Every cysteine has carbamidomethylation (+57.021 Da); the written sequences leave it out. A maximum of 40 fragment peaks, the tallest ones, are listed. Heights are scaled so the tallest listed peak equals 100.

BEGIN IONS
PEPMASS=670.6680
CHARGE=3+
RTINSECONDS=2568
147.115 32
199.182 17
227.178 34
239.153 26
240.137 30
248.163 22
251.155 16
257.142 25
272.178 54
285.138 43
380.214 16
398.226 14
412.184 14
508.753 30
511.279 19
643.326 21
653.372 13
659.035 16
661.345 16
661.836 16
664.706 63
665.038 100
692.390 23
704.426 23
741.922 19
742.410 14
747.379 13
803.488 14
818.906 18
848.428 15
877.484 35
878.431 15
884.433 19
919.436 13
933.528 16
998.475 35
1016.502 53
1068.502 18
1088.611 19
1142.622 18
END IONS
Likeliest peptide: HFLLEEDKPEEPTAHAF, 0.90
Modified residues: none
Molecular formula: C92H132N22O29
Intensity explained: 20%
Bonds covered: 6 of 16
Source protein: Fatty acid synthase (FASN, P49327)
Protein positions: 1516-1532
Protein's organism: Homo sapiens
Specificity: one end was not made by the enzyme
Fragment assignments: 643.326 is y6, 998.475 is y9 +PEE, 285.138 is b2 +HF, 398.226 is b3 +L, 884.433 is b7, 818.906 is b14^2, 380.214 is b3-H2O, 878.431 is b15-H2O^2, 257.142 is a2

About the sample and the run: This one is from Homo sapiens. Urea lysis, FASP trypsin digestion; nanoLC (EASY nLC 1200, 30 cm C18, 150 min gradient) on Q Exactive HF-X, data-dependent acquisition, HCD top 60. The sample: strain: HK-2; material: cells. enzyme=trypsin. How were the ions fragmented? By HCD.